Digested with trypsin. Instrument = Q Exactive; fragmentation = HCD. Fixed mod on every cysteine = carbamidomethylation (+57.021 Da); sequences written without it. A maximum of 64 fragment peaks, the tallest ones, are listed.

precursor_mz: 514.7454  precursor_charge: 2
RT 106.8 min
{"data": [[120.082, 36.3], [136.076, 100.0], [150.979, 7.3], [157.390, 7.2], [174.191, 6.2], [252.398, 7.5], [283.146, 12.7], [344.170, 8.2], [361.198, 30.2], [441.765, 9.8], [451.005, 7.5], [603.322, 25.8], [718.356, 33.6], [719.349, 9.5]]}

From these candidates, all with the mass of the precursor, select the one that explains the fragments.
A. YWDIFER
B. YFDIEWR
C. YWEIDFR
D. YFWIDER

B: YFDIEWR. Match counts for b and y ions: 0 for A, 3 for B, 0 for C and 1 for D.

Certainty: 0.95
Peak assignments: 136.08 immonium Y; 120.08 immonium F; 718.36 y5; 361.20 y2; 603.32 y4; 283.15 a2; 344.17 y2-NH3